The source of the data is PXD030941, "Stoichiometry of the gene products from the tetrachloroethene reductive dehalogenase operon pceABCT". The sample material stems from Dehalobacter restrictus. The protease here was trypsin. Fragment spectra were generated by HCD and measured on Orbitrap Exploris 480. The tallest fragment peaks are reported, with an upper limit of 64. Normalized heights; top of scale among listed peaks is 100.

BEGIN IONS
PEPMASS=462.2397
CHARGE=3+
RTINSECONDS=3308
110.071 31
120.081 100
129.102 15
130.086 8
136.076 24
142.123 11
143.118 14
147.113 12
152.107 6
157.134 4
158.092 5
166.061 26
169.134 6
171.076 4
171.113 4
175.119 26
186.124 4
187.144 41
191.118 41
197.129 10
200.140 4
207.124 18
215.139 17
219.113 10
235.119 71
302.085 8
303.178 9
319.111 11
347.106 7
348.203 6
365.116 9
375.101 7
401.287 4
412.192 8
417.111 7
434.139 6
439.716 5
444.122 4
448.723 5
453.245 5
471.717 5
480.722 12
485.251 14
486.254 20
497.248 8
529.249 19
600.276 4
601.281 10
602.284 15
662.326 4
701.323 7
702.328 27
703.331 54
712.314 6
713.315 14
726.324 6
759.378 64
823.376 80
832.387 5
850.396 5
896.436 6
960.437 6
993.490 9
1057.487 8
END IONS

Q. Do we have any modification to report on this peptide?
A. Yes, the peptide bears oxidation on M8.

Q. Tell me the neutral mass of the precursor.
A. 1383.697 Da, from (m/z − 1.00728) × 3.

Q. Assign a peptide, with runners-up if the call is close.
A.
* LTIPHPFM(+15.99)EQR | confident, 99%

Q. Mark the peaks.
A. 110.071 is imm. H; 120.081 is imm. F; 158.092 is y1-NH3; 175.119 is y1; 187.144 is a2; 197.129 is b2-H2O; 215.139 is b2; 303.178 is y2; 348.203 is int IPH; 412.192 is y6²⁺; 448.723 is y7-CH4SO²⁺; 471.717 is y7-H2O²⁺; 480.722 is y7²⁺; 497.248 is y8-CH4SO²⁺; 529.249 is y8²⁺; 662.326 is y5-CH4SO; 726.324 is y5; 759.378 is y6-CH4SO; 823.376 is y6; 896.436 is y7-CH4SO; 960.437 is y7; 993.490 is y8-CH4SO; 1057.487 is y8

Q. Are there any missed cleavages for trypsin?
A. No missed cleavages.

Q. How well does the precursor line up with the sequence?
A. Calculated m/z: 462.2396; error: +0.3 ppm.

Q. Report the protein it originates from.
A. 2-amino-4-hydroxy-6-hydroxymethyldihydropteridine diphosphokinase (folK, A0A857DGN1), residues 110 to 120.